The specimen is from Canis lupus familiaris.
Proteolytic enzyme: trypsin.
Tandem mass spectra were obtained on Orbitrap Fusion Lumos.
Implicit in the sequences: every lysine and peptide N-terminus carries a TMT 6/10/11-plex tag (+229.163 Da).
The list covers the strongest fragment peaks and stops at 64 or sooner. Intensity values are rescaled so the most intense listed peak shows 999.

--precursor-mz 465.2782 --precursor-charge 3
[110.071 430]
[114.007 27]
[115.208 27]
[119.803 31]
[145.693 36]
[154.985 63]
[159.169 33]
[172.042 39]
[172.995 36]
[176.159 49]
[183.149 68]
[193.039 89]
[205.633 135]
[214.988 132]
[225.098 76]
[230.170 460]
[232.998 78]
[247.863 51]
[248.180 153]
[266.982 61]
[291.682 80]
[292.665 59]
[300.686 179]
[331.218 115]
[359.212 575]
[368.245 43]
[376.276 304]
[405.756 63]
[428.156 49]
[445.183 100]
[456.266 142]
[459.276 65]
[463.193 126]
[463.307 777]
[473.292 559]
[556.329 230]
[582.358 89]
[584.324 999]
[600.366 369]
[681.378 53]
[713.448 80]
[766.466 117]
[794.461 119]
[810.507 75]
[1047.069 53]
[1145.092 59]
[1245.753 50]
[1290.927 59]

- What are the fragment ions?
  376.28	y1 +K
463.31	y2 +S
600.37	y3 +H
300.69	y3 2+
713.45	y4 +L
810.51	y5 +P
405.76	y5 2+
359.21	b1 +E
456.27	b2 +P
584.32	b3 +Q
681.38	b4 +P
794.46	b5 +L
582.36	y3-H2O
291.68	y3-H2O 2+
331.22	a1
556.33	a3
766.47	a5
459.28	precursor-H2O 3+
225.10	int HS
110.07	immonium H
230.17	intact tag

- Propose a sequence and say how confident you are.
  EPQPLHSK (0.99)

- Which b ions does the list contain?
  b1, b2, b3, b4 and b5.

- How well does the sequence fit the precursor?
  The error is -0.2 ppm relative to the theoretical m/z of 465.2783.

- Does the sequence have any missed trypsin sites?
  None were missed.

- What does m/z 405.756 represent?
  At m/z 405.756: y5 2+, corresponding to the last 5 residues (PLHSK), charge 2+.